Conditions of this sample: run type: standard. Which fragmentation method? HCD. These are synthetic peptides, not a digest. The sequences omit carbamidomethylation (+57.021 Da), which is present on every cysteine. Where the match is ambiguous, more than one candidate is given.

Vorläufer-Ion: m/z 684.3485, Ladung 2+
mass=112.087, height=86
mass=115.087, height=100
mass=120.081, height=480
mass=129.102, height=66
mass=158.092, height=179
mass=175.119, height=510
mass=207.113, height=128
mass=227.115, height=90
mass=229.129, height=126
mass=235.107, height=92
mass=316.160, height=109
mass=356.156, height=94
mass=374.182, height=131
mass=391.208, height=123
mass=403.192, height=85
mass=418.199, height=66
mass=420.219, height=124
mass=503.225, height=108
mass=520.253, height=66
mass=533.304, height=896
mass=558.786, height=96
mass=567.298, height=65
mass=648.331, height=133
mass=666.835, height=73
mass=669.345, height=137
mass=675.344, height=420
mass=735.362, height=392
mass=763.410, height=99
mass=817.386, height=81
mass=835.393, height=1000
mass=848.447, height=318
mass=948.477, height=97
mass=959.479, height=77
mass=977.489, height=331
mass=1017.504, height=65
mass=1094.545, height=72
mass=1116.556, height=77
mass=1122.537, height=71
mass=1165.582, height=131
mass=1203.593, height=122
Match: FSRELSDISSAR
Certainty: almost certain
Modified residues: none
Formula: C57H94N18O21
Calculated monoisotopic mass: 1366.6841 Da
Precursor mass error: -1.2 ppm
Explained intensity: 89%
Bonds covered: 9 of 11
Neutral mass: 1366.682 Da
Order not shown by the fragments: F1-S2
Fragment matches:
mass=112.087, height=86 (imm(R-NH3))
mass=115.087, height=100 (unassigned)
mass=120.081, height=480 (imm(F))
mass=129.102, height=66 (unassigned)
mass=158.092, height=179 (y1-NH3)
mass=175.119, height=510 (y1)
mass=207.113, height=128 (a2)
mass=227.115, height=90 (unassigned)
mass=229.129, height=126 (y2-NH3)
mass=235.107, height=92 (b2)
mass=316.160, height=109 (y3-NH3)
mass=356.156, height=94 (unassigned)
mass=374.182, height=131 (b3-NH3)
mass=391.208, height=123 (b3)
mass=403.192, height=85 (y4-NH3)
mass=418.199, height=66 (b7 2+)
mass=420.219, height=124 (y4)
mass=503.225, height=108 (b4-NH3)
mass=520.253, height=66 (b4)
mass=533.304, height=896 (y5)
mass=558.786, height=96 (y10-NH3 2+)
mass=567.298, height=65 (y10 2+)
mass=648.331, height=133 (y6)
mass=666.835, height=73 (unassigned)
mass=669.345, height=137 (unassigned)
mass=675.344, height=420 (precursor-H2O 2+)
mass=735.362, height=392 (y7)
mass=763.410, height=99 (unassigned)
mass=817.386, height=81 (b7-H2O)
mass=835.393, height=1000 (b7)
mass=848.447, height=318 (y8)
mass=948.477, height=97 (b8)
mass=959.479, height=77 (y9-H2O)
mass=977.489, height=331 (y9)
mass=1017.504, height=65 (b9-H2O)
mass=1094.545, height=72 (a10)
mass=1116.556, height=77 (y10-NH3)
mass=1122.537, height=71 (b10)
mass=1165.582, height=131 (unassigned)
mass=1203.593, height=122 (y11-NH3)